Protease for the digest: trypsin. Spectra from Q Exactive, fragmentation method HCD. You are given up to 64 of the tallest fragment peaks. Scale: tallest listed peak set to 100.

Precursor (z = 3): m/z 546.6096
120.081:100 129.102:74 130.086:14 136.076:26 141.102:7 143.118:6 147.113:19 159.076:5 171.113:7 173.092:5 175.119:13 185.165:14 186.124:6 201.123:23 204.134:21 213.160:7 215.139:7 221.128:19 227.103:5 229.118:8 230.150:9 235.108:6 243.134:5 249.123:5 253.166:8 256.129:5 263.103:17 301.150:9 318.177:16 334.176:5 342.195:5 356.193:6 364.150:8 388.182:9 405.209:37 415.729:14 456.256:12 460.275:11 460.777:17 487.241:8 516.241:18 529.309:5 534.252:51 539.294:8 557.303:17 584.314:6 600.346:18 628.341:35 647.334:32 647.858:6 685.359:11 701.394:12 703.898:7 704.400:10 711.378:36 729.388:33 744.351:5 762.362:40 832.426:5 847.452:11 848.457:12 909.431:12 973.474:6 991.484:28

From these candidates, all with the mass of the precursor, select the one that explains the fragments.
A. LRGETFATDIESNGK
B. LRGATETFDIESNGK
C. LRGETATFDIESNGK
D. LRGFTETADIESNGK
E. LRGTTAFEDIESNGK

Result: C, LRGETATFDIESNGK. Count the b and y ions that match: 10 for A, 11 for B, 13 for C, 8 for D and 10 for E.

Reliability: 0.99
Annotation: 120.081 F immonium; 129.102 y1-H2O; 534.252 y5; 762.362 y7; 405.209 y4; 711.378 b7-H2O; 628.341 b6; 729.388 b7; 647.334 y6; 991.484 b9; 201.123 int. DI-CO; 204.134 y2; 221.128 int. TF-CO; 147.113 y1; 600.346 a6; 516.241 y5-H2O; 557.303 b5; 263.103 int. FD; 318.177 y3; 130.086 y1-NH3; 909.431 y8; 456.256 b4; 701.394 a7; 388.182 y4-NH3; 301.150 y3-NH3; 229.118 int. DI; 364.150 int. TFD; 253.166 b2-NH3; 487.241 b9-H2O++; 539.294 b5-H2O; 215.139 int. IE-CO; 235.108 int. FD-CO; 973.474 b9-H2O; 186.124 y2-H2O; 356.193 b7-H2O++; 243.134 int. IE; 173.092 int. TA; 249.123 int. TF; 529.309 a5; 744.351 y7-H2O